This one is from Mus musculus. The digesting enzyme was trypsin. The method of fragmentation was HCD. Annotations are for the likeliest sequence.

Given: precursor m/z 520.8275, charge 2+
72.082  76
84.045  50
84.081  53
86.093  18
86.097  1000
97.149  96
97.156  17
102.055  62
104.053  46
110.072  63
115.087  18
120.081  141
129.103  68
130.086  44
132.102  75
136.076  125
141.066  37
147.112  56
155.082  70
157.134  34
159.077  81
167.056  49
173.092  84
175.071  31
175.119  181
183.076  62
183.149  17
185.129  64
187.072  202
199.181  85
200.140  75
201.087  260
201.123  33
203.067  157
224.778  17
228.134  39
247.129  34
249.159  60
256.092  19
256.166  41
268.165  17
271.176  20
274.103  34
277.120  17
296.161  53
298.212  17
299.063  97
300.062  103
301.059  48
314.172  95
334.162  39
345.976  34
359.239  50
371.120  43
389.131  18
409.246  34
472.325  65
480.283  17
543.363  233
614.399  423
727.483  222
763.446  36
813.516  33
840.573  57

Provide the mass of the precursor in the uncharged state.
The value is 1039.640 Da, the product of (m/z − 1.00728) and 2.

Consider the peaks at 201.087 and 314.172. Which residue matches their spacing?
Here the gap is 113.085, a match for leucine or isoleucine (L/I) with its residue mass of 113.084.

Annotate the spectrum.
84.045 → imm E-H2O
86.097 → imm L/I
102.055 → a(1)
157.134 → int AL-CO
173.092 → a(2)
175.119 → y(1)
183.076 → b(2)-H2O
185.129 → int AL
201.087 → b(2)
256.166 → int LAA
271.176 → y(2)-NH3
296.161 → b(3)-H2O
298.212 → int ALL
314.172 → b(3)
359.239 → y(3)
409.246 → b(4)-H2O
472.325 → y(4)
480.283 → b(5)-H2O
543.363 → y(5)
614.399 → y(6)
727.483 → y(7)
840.573 → y(8)

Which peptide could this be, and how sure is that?
EALLAALALR, very strong, 99%